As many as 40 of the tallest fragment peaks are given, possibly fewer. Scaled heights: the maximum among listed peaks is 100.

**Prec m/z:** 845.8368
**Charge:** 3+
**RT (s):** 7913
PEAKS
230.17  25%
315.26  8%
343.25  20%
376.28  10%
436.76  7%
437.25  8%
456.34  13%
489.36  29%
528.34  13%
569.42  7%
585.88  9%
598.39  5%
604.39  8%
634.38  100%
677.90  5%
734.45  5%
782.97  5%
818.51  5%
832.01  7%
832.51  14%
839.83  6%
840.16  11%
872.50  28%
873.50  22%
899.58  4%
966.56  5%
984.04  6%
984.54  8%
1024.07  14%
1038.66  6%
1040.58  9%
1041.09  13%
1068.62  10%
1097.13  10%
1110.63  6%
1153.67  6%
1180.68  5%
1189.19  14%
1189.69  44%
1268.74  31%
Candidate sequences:
* (+229.16)-LILSSGVRPN(+0.98)SLPVPGNDLK(+229.16) - 99%
Modified residues: a TMT 6/10/11-plex tag on the N-terminus, deamidation on N10 and a TMT 6/10/11-plex tag on K20
Share of listed intensity explained: 77%
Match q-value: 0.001
Observed mass: 2534.489 Da
Order not shown by the fragments: S4-V7, P9-N10, P15-N17
Annotated peaks: 230.17 = whole tag | 315.26 = a1 | 343.25 = b1 | 376.28 = y1 | 436.76 = y6²⁺ | 456.34 = b2 | 489.36 = y2 | 528.34 = b8²⁺ | 569.42 = b3 | 604.39 = y3 | 634.38 = b10²⁺ | 677.90 = b11²⁺ | 734.45 = b12²⁺ | 782.97 = b13²⁺ | 832.51 = b14²⁺ | 839.83 = precursor-H2O³⁺ | 840.16 = precursor-NH3³⁺ | 872.50 = y6 | 899.58 = b7 | 966.56 = b17²⁺ | 984.04 = y17²⁺ | 984.54 = y17²⁺ isotope | 1024.07 = b18²⁺ | 1038.66 = b8-NH3 | 1040.58 = y18²⁺ | 1041.09 = y18²⁺ isotope | 1068.62 = y8 | 1097.13 = y19²⁺ | 1268.74 = y10

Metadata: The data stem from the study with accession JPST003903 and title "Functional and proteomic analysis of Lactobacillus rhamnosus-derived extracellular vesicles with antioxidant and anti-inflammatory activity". The sample was sourced from Lacticaseibacillus rhamnosus. The study compares the proteomes of naturally secreted extracellular vesicles (EVs) and artificially generated cell-derived vesicles (CDVs) from a water kefir isolate of Lactobacillus rhamnosus. The vesicle types were also compared in antioxidant and anti-inflammatory cell assays. Six samples were TMT 6-plex labelled and pooled into one LC-MS/MS run. The sample: strain: BS-Pro-8 (KCTC 15876BP); material: bacterial vesicles (extracellular vesicles and cell-derived vesicles, pooled); method: TMT 6-plex, nano-LC C18, Orbitrap Exploris 480; tmt channels: extracellular vesicles and cell-derived vesicles. Proteolytic enzyme: trypsin. For these spectra the fragmentation method was HCD.